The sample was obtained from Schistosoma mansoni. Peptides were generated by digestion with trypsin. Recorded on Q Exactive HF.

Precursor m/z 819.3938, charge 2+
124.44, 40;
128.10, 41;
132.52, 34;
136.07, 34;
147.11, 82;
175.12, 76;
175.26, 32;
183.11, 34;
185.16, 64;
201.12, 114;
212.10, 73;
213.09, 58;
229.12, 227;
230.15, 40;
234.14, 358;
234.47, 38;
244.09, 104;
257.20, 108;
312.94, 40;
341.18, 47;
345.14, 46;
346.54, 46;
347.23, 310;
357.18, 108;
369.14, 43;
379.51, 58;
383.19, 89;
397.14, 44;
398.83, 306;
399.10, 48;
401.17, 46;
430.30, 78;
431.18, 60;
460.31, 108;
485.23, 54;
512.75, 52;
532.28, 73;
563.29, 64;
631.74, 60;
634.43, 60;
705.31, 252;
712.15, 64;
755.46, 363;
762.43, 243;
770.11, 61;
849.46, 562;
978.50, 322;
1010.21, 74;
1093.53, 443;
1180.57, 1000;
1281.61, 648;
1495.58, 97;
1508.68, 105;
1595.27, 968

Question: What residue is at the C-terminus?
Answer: Lysine, symbol K.

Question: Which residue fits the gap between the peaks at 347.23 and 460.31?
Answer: The gap comes to 113.08. The residue that fits is leucine or isoleucine (L/I), residue mass 113.08.

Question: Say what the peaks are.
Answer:
mz,ion
147.11,y1
201.12,a2
229.12,b2
234.14,y2
244.09,internal DQ
345.14,internal DQT
347.23,y3
357.18,b3
460.31,y4
762.43,y7
849.46,y8
978.50,y9
1093.53,y10
1180.57,y11
1281.61,y12

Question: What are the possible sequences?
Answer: LDQTSDESSNTLLSK
Conf.: 99%
Alternative assignments: -

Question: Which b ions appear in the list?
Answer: b2 and b3.

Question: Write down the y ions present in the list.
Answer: y1, y2, y3, y4, y7, y8, y9, y10, y11 and y12.

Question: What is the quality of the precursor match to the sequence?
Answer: Referenced to the computed m/z of 819.3969, the error is -3.7 ppm.

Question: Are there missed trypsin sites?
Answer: Missed sites: 0.